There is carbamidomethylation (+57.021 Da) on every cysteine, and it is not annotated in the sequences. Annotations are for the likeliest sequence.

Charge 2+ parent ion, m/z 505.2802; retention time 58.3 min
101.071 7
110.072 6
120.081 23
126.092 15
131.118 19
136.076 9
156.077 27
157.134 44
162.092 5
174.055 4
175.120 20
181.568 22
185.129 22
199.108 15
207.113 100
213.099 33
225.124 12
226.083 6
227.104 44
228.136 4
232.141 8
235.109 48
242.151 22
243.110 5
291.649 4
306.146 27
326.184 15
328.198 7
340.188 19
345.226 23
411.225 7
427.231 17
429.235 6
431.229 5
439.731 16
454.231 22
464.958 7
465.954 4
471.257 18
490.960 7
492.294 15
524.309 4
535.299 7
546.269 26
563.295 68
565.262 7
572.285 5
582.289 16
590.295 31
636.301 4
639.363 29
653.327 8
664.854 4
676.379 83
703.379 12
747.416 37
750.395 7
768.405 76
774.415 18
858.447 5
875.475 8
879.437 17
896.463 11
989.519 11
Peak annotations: 101.071 is immonium Q; 120.081 is immonium F; 175.120 is y1; 225.124 is b2-NH3; 232.141 is y2; 242.151 is b2; 328.198 is y3-NH3; 345.226 is y3; 439.731 is y7-H2O++; 492.294 is y4; 639.363 is y5; 750.395 is y6-H2O; 768.405 is y6; 879.437 is y7-NH3; 896.463 is y7
Proposed peptides: {"LQEFFLGR": 0.99}
Mods: none
Monoisotopic mass: 1008.5393 Da
Bond coverage: 7 of 7
From protein: ISWI one complex protein 3 (IOC3, P43596)
Position in protein: 535-542
Species: Saccharomyces cerevisiae
Neutral mass: 1008.546 Da
Likely also present: SFAIYTLGH [z=2] - 156.077 is y1; 213.099 is y2; 235.109 is b2; 306.146 is b3; 326.184 is y3; 427.231 is y4; 582.289 is b5; 590.295 is y5; 703.379 is y6; 774.415 is y7

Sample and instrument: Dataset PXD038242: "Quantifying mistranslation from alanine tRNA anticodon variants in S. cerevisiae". The material is from Saccharomyces cerevisiae. Recorded for this sample: material: cells; medium: medium lacking leucine and uracil. The digestion used trypsin. The measurements used Orbitrap Eclipse as the mass spectrometer and HCD for fragmentation.